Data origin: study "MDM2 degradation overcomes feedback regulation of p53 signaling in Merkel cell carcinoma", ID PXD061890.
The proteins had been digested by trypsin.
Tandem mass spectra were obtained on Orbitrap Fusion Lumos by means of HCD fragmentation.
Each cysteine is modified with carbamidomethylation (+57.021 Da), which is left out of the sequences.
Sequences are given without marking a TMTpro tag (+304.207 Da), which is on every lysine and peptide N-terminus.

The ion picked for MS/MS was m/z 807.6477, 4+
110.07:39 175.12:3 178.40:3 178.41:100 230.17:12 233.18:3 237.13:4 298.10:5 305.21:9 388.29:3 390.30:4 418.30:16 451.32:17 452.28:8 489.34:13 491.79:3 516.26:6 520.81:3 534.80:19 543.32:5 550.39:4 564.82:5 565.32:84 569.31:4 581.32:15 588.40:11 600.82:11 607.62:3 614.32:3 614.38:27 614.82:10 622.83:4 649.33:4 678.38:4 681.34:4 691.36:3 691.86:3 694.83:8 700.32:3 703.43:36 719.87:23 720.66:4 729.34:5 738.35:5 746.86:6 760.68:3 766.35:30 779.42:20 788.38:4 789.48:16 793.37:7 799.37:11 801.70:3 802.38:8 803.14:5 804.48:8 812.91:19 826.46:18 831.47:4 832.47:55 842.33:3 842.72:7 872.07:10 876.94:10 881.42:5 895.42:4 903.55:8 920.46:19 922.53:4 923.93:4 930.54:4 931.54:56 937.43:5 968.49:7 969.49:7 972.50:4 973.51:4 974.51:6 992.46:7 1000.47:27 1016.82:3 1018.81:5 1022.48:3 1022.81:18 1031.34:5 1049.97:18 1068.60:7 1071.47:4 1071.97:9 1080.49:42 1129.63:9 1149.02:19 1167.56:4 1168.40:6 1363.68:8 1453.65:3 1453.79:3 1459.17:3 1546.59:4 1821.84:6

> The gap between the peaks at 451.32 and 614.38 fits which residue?
The two peaks differ by 163.06; this matches tyrosine (Y), residue mass 163.06.

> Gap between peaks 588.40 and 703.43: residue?
Spacing 115.03 -> aspartate (D), residue mass 115.03.

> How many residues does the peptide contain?
It contains 21 residues.

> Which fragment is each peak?
  565.32 y6++
  931.54 b6
  832.47 b5
  1080.49 y14++
  110.07 immonium H
  703.43 b4
  766.35 y15+++
  1000.47 y13++
  614.38 y2
  719.87 y9++
  812.91 y10++
  1149.02 y15++
  920.46 y12++
  534.80 b7++
  1049.97 b15++
  826.46 y4
  451.32 y1
  418.30 b1
  489.34 b2
  799.37 y16+++
  588.40 b3
  876.94 y11++
  872.07 b19+++
  614.82 b8++
  305.21 cleaved tag
  1071.97 y14-NH3++
  1129.63 y6
  802.38 b11++
  903.55 a6
  804.48 a5
  694.83 b9++
  992.46 b14++
  793.37 b11-H2O++
  1068.60 b7
  516.26 DFRP internal
  729.34 b10-H2O++
  298.10 HC internal
  803.14 prec-H2O++++
  738.35 b10++
  937.43 y20+++
  923.93 b13++
  390.30 a1
  895.42 b12++
  622.83 y7++
  237.13 VH internal
  720.66 y14+++
  614.32 y7-NH3++
  691.86 y8++ isotope
  691.36 y8++
  700.32 b15+++
  491.79 y5++

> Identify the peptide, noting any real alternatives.
IAVDEVHCCSQWGHDFRPDYK
Confidence in the match: 99%
Alternative assignments: none found